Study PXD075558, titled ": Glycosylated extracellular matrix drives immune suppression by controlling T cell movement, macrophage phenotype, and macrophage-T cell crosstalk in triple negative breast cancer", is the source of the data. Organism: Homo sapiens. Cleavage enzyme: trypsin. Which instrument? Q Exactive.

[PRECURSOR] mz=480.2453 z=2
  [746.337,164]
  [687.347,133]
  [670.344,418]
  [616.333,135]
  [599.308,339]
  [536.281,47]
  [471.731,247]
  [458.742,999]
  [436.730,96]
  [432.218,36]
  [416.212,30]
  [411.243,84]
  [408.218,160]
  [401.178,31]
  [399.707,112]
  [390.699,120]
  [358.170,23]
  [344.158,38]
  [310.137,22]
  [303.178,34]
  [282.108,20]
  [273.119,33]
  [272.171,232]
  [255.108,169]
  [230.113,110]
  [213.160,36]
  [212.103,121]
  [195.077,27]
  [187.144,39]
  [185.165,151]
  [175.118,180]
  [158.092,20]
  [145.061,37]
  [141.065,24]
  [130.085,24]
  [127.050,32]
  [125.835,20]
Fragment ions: 175.118 is y1 +R, 272.171 is y2 +P, 616.333 is y5 +GMR, 408.218 is y7(2+) +QA, 145.061 is b1 +(carb)-T, 273.119 is b2 +Q, 344.158 is b3 +A, 401.178 is b4 +G, 158.092 is y1-NH3, 411.243 is y3-NH3, 599.308 is y5-NH3, 670.344 is y6-NH3, 399.707 is y7-NH3(2+), 255.108 is b2-H2O, 471.731 is precursor-NH3(2+)
Peptide: (carb)-TQAGMRPR - highly likely
Chemical formula: C37H66N16O12S | Calculated mass: 958.4767 Da | Explained intensity: 49% | From protein: Collagen alpha-1(XII) chain (COL12A1, Q99715) | Location: 1292-1299 | Organism: Homo sapiens | Precursor neutral mass: 958.476 Da | Stretches of unproven order: M5-R6